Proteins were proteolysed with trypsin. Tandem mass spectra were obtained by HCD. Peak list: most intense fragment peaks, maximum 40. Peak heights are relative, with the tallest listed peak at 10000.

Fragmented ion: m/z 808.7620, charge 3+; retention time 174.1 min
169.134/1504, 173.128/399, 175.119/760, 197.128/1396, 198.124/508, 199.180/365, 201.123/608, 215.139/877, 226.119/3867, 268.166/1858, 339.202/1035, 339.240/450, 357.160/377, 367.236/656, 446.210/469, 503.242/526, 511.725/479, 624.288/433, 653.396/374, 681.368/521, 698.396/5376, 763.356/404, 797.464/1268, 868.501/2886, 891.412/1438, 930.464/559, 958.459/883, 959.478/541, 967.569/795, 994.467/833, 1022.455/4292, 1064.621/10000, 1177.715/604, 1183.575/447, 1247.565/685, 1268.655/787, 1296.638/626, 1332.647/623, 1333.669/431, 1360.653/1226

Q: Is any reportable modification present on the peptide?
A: Yes, it has oxidation on M1.

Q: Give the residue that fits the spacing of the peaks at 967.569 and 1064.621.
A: Difference 97.052, in line with proline (P) (residue mass 97.053).

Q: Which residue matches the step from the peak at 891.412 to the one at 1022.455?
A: The gap is 131.043, which matches methionine (M), residue mass 131.040.

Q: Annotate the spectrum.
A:
int(PV-CO)	169.134
y1	175.119
int(PV)	197.128
int(PQ-CO)	198.124
int(PQ)	226.119
int(PVA)	268.166
int(PQL)	339.202
int(QMP)	357.160
int(PVAV)	367.236
b7++	446.210
b4	503.242
b8++	511.725
b10++	624.288
y6-NH3	681.368
y6	698.396
b6	763.356
y7	797.464
y8	868.501
b7	891.412
b8-CH4SO	958.459
y9	967.569
a8	994.467
b8	1022.455
y10	1064.621
y11	1177.715
b10-CH4SO	1183.575
b10	1247.565
b11	1360.653

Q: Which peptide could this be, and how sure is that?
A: {"M[+15.9949]AQRPYQMPQLPVAVPQQGLR": 0.99}

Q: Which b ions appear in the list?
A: b4, b6, b7, b8, b10 and b11.